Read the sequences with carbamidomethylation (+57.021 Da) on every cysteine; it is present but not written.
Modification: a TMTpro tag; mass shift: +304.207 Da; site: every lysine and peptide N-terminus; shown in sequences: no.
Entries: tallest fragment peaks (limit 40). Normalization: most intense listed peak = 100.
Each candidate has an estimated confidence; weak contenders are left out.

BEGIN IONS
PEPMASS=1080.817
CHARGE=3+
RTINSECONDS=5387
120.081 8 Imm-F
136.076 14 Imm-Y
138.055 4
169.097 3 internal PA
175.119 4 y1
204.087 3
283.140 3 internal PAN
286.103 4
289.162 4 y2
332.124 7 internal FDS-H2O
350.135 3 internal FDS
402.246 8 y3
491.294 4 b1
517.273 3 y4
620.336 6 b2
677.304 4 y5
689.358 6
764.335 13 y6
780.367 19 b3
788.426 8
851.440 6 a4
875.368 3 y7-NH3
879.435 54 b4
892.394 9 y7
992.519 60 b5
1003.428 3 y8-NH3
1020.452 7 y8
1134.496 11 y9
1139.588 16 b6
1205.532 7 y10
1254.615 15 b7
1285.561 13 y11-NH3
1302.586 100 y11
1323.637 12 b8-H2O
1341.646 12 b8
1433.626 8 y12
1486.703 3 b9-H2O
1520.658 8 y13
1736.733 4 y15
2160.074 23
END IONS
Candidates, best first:
1. WECVIFDSYSESMPANQQSCDLNR (0.99)
Matched intensity: 90%
Bond coverage: 22 of 23
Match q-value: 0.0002
Source protein: Similar to RalBP1 associated Eps domain containing protein 2 (RalBP1-interacting protein 2) (Predicted) (Reps2, A6K2P2)
Residues: 366-389
Organism: Rattus norvegicus
Observed mass: 3239.429 Da
Order not shown by the fragments: S10-E11

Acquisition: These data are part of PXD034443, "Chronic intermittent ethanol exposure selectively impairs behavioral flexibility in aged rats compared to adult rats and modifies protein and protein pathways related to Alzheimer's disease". Derived from Rattus norvegicus. Sample conditions: material: hippocampus; time: young adult (8 weeks old at start); tmt mix: ethanol gavage and water gavage rats; fraction: 22. The digest was prepared with trypsin. Instrument: Q Exactive HF.